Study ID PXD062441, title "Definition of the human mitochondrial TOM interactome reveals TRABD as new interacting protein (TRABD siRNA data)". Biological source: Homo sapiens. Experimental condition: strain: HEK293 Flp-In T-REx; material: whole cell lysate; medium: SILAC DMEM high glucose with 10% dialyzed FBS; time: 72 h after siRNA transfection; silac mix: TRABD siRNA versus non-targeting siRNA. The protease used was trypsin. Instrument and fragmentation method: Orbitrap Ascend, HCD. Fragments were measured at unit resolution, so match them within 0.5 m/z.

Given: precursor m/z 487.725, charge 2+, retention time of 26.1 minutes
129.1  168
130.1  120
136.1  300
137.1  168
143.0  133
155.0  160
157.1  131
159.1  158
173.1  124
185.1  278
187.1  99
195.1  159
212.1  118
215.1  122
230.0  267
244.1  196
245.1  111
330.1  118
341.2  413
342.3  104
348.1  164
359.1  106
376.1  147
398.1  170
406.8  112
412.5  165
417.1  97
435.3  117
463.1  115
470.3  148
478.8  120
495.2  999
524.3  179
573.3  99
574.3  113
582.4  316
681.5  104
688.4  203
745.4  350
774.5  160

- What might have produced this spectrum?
  DNYSPGWK[Label:13C(6)15N(2)], 99%

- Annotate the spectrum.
  495.2	y4+
341.2	y2+
745.4	y6+
582.4	y5+
136.1	imm. Y
230.0	b2+
398.1	y3+
155.0	y1+
159.1	imm. W
376.1	b3-NH3+
478.8	parent-H2O++
212.1	b2-H2O+
463.1	b4-NH3+

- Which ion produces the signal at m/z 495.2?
  The ion y4+ accounts for m/z 495.2: the last 4 residues (PGWK), charge 1+.

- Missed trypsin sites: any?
  No site was missed.

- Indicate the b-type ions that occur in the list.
  b2.

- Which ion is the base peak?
  That's y4+ at m/z 495.2, in other words the last 4 residues (PGWK), charge 1+.